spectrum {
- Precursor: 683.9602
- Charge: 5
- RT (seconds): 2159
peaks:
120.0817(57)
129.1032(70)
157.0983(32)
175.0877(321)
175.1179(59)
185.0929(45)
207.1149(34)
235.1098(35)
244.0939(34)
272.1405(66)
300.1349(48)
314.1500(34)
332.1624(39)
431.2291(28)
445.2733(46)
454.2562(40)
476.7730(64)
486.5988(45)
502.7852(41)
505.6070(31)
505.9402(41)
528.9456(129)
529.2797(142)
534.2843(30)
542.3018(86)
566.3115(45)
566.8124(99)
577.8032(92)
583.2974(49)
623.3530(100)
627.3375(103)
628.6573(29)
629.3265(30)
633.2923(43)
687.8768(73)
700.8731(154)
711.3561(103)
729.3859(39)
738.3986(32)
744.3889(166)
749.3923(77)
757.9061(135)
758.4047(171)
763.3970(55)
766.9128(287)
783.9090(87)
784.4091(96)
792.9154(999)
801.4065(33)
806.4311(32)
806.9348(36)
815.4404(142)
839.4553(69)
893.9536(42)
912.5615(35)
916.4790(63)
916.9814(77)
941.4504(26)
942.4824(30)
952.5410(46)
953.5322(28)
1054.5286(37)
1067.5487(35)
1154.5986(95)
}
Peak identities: 175.1179 y1, 454.2562 y4, 583.2974 y5, 711.3561 y6, 839.4553 y7, 952.5410 y8, 476.7730 y8²⁺, 534.2843 y9²⁺, 1154.5986 y10, 577.8032 y10²⁺, 627.3375 y11²⁺, 700.8731 y12²⁺, 744.3889 y13²⁺, 792.9154 y14²⁺, 528.9456 y14³⁺, 893.9536 y15²⁺, 942.4824 y16²⁺, 628.6573 y16³⁺, 566.3115 b5, 445.2733 b8²⁺, 502.7852 b9²⁺, 566.8124 b10²⁺, 623.3530 b11²⁺, 687.8768 b12²⁺, 738.3986 b13²⁺, 766.9128 b14²⁺, 815.4404 b15²⁺, 916.4790 b16²⁺, 783.9090 y14-H2O²⁺, 784.4091 y14-NH3²⁺, 729.3859 b13-H2O²⁺, 757.9061 b14-H2O²⁺, 758.4047 b14-NH3²⁺, 806.4311 b15-H2O²⁺, 806.9348 b15-NH3²⁺, 157.0983 PS-CO internal, 185.0929 PS internal, 207.1149 SF-CO internal, 235.1098 SF internal, 244.0939 DQ internal, 272.1405 PW(ox)-CO internal, 300.1349 PW(ox) internal, 314.1500 PSF-H2O internal, 332.1624 PSF internal, 431.2291 PSFV internal, 633.2923 PSFVSD internal, 120.0817 immonium F, 529.2797 y14³⁺ M+1, 916.9814 b16²⁺ M+1
Ranked matches:
#1 AKHQTPLLDQLETGPW(ox)PSFVSDIKQEAAHR | 90%
PTMs: oxidation on W16
Molecular formula: C152H235N43O47
Precursor mass error: +9.5 ppm
Matched intensity: 83%
Cleavages seen: 21 of 29
Residues the ladder does not order: A1-T5, P6-L8, A27-H29

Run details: Conditions of this sample: material: cells; genotype: wild type; treatment: electron donor: methanol; dose: 20 mM; medium: sulfate basal medium with cobalt and vitamin B12; time: mid-exponential phase. The proteins underwent trypsin digestion. Instrument and fragmentation method: Orbitrap Exploris 480, HCD.